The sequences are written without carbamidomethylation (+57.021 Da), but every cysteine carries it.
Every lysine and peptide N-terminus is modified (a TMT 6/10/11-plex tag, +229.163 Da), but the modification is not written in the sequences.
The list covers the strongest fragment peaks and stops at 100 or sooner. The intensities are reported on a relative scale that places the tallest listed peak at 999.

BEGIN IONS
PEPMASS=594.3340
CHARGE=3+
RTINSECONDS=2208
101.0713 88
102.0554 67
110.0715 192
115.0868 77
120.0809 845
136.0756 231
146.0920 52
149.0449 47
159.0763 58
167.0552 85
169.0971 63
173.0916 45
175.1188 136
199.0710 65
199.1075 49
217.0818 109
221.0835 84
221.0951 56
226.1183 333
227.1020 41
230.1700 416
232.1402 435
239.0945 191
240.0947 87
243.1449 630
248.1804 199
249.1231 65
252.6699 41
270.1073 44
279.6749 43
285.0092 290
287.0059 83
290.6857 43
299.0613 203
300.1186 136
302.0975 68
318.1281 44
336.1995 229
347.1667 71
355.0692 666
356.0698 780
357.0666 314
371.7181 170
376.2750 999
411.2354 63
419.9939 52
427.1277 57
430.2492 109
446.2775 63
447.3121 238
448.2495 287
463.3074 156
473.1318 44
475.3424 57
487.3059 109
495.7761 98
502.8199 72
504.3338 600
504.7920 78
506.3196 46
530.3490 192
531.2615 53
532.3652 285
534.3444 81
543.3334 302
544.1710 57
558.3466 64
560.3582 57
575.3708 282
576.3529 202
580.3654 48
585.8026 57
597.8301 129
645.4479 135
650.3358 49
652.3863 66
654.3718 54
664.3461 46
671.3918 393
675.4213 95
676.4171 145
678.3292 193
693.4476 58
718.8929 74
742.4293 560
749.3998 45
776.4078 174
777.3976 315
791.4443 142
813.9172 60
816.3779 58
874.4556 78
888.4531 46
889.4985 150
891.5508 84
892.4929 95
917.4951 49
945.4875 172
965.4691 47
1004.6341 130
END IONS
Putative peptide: EALQAFTDTAQK, 99%
Modifications: only the fixed ones
Formula: C73[13C]8H131N17[15N]2O25
Calculated mass: 1779.9773 Da
Mass error: +1.6 ppm
Explained intensity: 35%
Neutral mass: 1779.980 Da
Order not shown by the fragments: E1-A2
Peak identities: 376.2750 -> y1; 504.3338 -> y2; 252.6699 -> y2++; 575.3708 -> y3; 676.4171 -> y4; 791.4443 -> y5; 892.4929 -> y6; 430.2492 -> b2; 543.3334 -> b3; 671.3918 -> b4; 742.4293 -> b5; 889.4985 -> b6; 487.3059 -> y2-NH3; 558.3466 -> y3-NH3; 279.6749 -> y3-NH3++; 654.3718 -> b4-NH3; 300.1186 -> internal TDT-H2O; 318.1281 -> internal TDT; 101.0713 -> imm. Q; 102.0554 -> imm. E; 120.0809 -> imm. F; 230.1700 -> whole tag

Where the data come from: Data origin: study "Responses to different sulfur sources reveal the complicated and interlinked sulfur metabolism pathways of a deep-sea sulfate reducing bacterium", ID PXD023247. Taxonomy: Oceanidesulfovibrio marinus. Sample conditions: run type: fraction series; strain: CS1; material: cells. Digestion: trypsin. Tandem mass spectra were obtained on Q Exactive Plus by means of HCD fragmentation.